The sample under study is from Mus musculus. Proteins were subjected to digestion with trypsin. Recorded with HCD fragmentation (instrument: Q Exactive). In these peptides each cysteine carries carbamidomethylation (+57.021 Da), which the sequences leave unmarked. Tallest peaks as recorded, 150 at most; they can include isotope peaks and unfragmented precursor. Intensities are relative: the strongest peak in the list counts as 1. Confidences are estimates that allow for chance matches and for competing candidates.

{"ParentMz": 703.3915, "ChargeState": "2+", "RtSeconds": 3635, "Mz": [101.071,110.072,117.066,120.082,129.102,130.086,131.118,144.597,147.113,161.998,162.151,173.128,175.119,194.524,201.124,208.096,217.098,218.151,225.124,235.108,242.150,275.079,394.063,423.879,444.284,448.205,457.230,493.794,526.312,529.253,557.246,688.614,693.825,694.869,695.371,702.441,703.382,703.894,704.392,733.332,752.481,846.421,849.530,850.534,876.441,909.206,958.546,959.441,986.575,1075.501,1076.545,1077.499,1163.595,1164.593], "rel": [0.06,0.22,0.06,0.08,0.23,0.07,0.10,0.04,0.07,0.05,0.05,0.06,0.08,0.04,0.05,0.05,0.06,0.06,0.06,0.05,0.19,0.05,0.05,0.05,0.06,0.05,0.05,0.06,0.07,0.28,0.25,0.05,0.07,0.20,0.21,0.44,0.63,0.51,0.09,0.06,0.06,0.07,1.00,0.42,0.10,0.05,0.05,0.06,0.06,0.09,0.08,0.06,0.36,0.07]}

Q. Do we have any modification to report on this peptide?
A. No modifications to list.

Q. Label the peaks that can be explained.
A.
| m/z | ion |
|---|---|
| 175.119 | y_1 +R |
| 526.312 | y_4 +HLT |
| 752.481 | y_6 +LL |
| 849.530 | y_7 +P |
| 986.575 | y_8 +H |
| 493.794 | y_8++ |
| 235.108 | b_2 +FS |
| 557.246 | b_5 +ANH |
| 217.098 | b_2-H2O |
| 529.253 | a_5 |
| 694.869 | p-NH3++ |
| 110.072 | imm H |
| 120.082 | imm F |
| 695.371 | p-NH3++ isotope |
| 850.534 | y_7 isotope |

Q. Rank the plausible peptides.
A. FSANHPLLHLTR (99%)

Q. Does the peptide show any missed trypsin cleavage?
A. No site was missed.

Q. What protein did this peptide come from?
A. Ott protein (Ott, Q62012), residues 65 to 76 (other genes whose proteins hold it: 10).

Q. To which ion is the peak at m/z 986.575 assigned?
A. The peak at m/z 986.575 is the ion y_8, which here means the last 8 residues (HPLLHLTR), charge 1+.